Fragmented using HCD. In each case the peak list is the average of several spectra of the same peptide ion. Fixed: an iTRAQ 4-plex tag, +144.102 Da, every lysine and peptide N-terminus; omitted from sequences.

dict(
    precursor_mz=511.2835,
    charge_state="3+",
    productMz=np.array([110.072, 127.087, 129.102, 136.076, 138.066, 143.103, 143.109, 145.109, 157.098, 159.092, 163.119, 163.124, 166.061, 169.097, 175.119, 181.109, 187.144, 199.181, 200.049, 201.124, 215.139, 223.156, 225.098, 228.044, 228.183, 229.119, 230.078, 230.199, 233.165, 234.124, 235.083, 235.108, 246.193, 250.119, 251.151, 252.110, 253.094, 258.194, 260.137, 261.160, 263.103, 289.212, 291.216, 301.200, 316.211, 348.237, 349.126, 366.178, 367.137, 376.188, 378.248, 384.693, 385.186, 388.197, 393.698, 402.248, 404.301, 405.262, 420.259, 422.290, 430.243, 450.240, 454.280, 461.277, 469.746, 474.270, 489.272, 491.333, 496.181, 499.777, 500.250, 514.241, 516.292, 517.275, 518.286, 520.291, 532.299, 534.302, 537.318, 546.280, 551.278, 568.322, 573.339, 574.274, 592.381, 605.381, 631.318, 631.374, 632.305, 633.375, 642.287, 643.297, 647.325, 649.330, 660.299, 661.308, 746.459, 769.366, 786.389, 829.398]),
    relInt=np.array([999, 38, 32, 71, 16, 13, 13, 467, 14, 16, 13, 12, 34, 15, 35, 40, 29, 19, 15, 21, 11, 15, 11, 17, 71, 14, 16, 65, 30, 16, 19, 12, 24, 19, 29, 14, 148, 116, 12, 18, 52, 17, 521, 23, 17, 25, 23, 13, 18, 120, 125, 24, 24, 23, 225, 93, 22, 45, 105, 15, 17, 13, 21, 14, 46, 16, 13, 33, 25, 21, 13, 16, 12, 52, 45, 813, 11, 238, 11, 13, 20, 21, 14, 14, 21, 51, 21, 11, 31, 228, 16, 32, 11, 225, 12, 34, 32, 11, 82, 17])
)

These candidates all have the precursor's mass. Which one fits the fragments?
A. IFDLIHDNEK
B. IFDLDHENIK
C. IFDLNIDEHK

Pick A, IFDLIHDNEK.

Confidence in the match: confident
Peak identities: {"110.072": "imm. H", "145.109": "whole tag", "201.124": "internal DL-CO", "223.156": "internal IH-CO", "225.098": "internal HD-CO", "229.119": "internal DL", "230.078": "internal DN", "230.199": "a1", "235.108": "internal FD-CO", "251.151": "internal IH", "253.094": "internal HD", "258.194": "b1", "263.103": "internal FD", "291.216": "y1", "366.178": "internal IHD", "367.137": "internal HDN", "376.188": "internal FDL", "384.693": "y5-H2O^2+", "385.186": "y5-NH3^2+", "393.698": "y5^2+", "402.248": "y2-H2O", "405.262": "b2", "420.259": "y2", "450.240": "y6^2+", "489.272": "internal FDLI", "496.181": "internal HDNE", "499.777": "b7^2+", "516.292": "y3-H2O", "517.275": "y3-NH3", "520.291": "b3", "534.302": "y3", "605.381": "a4", "631.318": "y4-H2O", "632.305": "y4-NH3", "633.375": "b4", "649.330": "y4", "746.459": "b5", "769.366": "y5-NH3", "786.389": "y5"}